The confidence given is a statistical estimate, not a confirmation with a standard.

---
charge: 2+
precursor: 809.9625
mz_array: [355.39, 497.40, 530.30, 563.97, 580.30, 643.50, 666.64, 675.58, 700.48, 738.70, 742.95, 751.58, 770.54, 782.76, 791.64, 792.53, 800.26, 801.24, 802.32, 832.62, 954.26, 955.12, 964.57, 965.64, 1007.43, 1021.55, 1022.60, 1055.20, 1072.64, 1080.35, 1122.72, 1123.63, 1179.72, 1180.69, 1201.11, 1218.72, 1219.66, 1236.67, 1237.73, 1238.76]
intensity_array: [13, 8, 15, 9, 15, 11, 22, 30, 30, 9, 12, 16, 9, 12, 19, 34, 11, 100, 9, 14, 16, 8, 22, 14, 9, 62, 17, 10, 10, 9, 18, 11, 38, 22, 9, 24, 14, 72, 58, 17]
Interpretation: VGIIGGTGYTGIELLR
Conf.: 99%
Could also be: none
Chemical formula: C73H123N19O22
Calculated mass: 1617.9090 Da
Bond coverage: 10 of 15
Observed mass: 1617.910 Da
Order taken from the database: V1-I3, Y9-T10, L14-R16
Peak labels: 801.24 prec-18^2+, 1236.67 y12, 1021.55 y9, 1237.73 y12 isotope, 1179.72 y11, 675.58 y13^2+, 700.48 y6, 1218.72 b13, 1180.69 y11 isotope, 964.57 y8, 1122.72 y10, 1022.60 y9 isotope, 751.58 y15-18^2+, 530.30 y4, 580.30 b7-18, 965.64 y8 isotope, 643.50 y5, 1123.63 y10 isotope, 497.40 b6

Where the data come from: Species listed for the study: Bathymodiolus thermophilus and Bathymodiolus azoricus. The sample: material: gill tissue. The peptides result from digestion with trypsin. Fragments were measured at unit resolution, so match them within 0.5 m/z.